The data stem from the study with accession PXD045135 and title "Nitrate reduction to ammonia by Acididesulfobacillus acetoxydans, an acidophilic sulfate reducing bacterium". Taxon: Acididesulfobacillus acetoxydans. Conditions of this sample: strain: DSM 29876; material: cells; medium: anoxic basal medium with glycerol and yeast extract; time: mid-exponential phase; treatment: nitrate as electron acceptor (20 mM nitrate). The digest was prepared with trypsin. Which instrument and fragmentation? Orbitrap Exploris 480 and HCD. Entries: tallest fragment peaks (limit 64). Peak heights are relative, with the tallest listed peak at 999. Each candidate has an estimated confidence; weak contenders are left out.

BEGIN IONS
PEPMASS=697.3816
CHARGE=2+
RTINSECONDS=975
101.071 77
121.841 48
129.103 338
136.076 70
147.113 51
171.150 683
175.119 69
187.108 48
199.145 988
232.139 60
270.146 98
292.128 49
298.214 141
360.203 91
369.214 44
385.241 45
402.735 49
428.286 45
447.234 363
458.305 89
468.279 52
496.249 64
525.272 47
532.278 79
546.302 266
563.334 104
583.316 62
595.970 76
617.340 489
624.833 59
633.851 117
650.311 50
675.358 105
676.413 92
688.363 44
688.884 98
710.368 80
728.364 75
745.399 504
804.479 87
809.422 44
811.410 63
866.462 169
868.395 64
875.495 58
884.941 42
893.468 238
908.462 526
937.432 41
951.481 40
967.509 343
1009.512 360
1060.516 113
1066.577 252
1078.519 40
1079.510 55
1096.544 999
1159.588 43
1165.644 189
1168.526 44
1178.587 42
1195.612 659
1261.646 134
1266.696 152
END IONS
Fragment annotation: 101.071 [immonium Q]; 136.076 [immonium Y]; 171.150 [a2]; 175.119 [y1]; 187.108 [internal-VS]; 199.145 [b2]; 232.139 [y2]; 292.128 [internal-YQ]; 298.214 [b3]; 360.203 [y4]; 447.234 [y5]; 496.249 [y10-H2O²⁺]; 546.302 [y6]; 617.340 [y7]; 745.399 [y8]; 908.462 [y9]; 1009.512 [y10]; 1079.510 [y11-NH3]; 1096.544 [y11]; 1178.587 [y12-NH3]; 1195.612 [y12]
Interpretation: VVVSTYQAVSGAGR, near certain
PTMs: none
Elemental formula: C60H100N18O20
Calculated monoisotopic mass: 1392.7361 Da
Backbone bonds with an ion: 11 of 13
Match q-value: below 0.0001
Source protein: Aspartate-semialdehyde dehydrogenase (asd, A0A8S0WH87)
Observed mass: 1392.749 Da
Order not shown by the fragments: G11-A12
Apparently also in the isolation window: KTVVTGVEMFRK, 2+, precursor 697.90. Ions: 147.113 [y1]; 428.286 [b4]; 710.368 [y5]; 866.462 [y7]; 967.509 [y8]; 1066.577 [y9]; 1165.644 [y10]; 1266.696 [y11]